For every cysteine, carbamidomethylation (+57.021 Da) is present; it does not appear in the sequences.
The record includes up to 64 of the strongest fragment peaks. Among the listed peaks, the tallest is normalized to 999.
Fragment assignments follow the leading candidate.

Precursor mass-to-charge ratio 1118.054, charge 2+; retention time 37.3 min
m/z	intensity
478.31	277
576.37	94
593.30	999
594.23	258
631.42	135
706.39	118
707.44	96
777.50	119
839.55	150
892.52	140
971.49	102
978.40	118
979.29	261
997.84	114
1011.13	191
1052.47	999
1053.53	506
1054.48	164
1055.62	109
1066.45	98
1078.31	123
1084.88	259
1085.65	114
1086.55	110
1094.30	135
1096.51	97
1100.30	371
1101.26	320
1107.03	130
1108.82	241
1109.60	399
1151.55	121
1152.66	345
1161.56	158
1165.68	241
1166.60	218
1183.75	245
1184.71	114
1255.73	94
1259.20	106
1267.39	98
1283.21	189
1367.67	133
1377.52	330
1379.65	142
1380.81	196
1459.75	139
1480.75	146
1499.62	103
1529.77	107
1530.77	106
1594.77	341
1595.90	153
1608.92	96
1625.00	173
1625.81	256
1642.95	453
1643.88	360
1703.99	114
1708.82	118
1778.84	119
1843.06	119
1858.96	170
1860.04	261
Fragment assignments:
y4	478.31
y10^2+ or y5-17	576.37
y5	593.30
y5 isotope	594.23
y6	706.39
y7	777.50
b8-17	839.55
y8	892.52
b9	971.49
y18^2+	1011.13
y9	1052.47
y9 isotope	1053.53
y10	1151.55
b11-18	1165.68
b11-18 isotope	1166.60
b11	1183.75
b11 isotope	1184.71
y12	1379.65
y13	1480.75
b14	1529.77
b14 isotope	1530.77
y14	1594.77
y14 isotope	1595.90
b15-17	1625.81
b15	1642.95
b15 isotope	1643.88
y16	1778.84
b17	1858.96
Assignment: TILEALNTDLVCDAIN(deam)TAMR, probable
Modified residues: deamidation on N16
Cleavages seen: 14 of 19
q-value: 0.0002
Species: Eubacterium limosum
Neutral mass: 2234.093 Da
Order taken from the database: T1-I2, L3-E4, A5-L6, A18-R20

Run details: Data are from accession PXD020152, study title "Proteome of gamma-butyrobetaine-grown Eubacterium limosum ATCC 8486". The sample under study is from Eubacterium limosum. Recorded for this sample: strain: ATCC 8486; genome: CP019962.1; material: cells; treatment: gamma-butyrobetaine as growth substrate; dose: 50 mM; medium: defined anaerobic low salt medium. Peptides were generated by digestion with trypsin. Data were collected on Orbitrap Fusion. Fragment m/z values are accurate only to about 0.5.